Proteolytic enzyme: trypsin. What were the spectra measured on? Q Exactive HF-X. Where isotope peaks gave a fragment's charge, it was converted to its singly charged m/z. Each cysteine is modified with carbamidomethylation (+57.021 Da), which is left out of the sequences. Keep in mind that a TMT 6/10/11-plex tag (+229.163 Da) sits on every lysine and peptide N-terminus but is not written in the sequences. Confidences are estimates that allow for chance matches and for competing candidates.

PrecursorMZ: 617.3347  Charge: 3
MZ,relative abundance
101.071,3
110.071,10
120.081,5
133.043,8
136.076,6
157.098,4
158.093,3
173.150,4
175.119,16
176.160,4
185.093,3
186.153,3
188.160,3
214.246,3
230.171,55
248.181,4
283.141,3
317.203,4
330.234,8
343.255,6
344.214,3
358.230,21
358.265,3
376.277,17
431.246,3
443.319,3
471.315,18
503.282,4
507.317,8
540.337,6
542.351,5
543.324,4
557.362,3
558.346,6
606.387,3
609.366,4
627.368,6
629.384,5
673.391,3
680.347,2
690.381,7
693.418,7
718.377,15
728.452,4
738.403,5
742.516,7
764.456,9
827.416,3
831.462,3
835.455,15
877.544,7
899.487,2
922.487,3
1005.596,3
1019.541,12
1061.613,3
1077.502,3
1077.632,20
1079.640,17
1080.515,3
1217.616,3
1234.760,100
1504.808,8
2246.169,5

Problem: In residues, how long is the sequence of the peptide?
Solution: Residue count: 14.

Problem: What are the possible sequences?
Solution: IQSCIPSPGQLQHR
P(correct): 99%

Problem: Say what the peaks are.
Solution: 101.071 Q immonium; 110.071 H immonium; 133.043 C(cam) immonium; 158.093 y1-NH3+; 175.119 y1+; 230.171 whole tag; 283.141 internal-PGQ; 343.255 b1+; 443.319 a2+; 471.315 b2+; 540.337 b3-H2O+; 558.346 b3+; 690.381 a4+; 718.377 b4+; 738.403 y6+; 831.462 b5+; 835.455 y7+; 922.487 y8+; 1019.541 y9+